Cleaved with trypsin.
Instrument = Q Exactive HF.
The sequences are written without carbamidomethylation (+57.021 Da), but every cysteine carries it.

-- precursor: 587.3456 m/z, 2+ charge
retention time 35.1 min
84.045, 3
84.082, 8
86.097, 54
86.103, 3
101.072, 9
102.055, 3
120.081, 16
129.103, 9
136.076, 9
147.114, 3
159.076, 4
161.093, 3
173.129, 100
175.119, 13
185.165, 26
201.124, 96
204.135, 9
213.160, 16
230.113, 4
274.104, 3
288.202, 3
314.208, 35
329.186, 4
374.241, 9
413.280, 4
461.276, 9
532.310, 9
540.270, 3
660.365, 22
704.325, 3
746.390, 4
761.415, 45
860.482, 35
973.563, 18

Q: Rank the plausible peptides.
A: TVIVTGAASGIGK
Certainty: 99%

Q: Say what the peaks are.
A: 84.082 [Imm-K-NH3], 86.097 [Imm-L/I], 129.103 [y1-H2O], 147.114 [y1], 159.076 [internal-TG], 173.129 [a2], 185.165 [internal-VI-CO], 201.124 [b2], 204.135 [y2], 213.160 [internal-VI], 230.113 [internal-TGA], 314.208 [b3], 374.241 [y4], 413.280 [b4], 461.276 [y5], 532.310 [y6], 660.365 [y8], 761.415 [y9], 860.482 [y10], 973.563 [y11]

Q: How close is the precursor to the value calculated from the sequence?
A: Computed m/z 587.3455, giving +0.1 ppm error.

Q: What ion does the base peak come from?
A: The m/z 173.129 peak is a2, meaning the first 2 residues (TV), charge 1+, minus CO.

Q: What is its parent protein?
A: SDR family NAD(P)-dependent oxidoreductase (F6W70_15795, A0AAD3ZX51, Microbacterium maritypicum), residues 94 to 106 (shared; other genes: 3).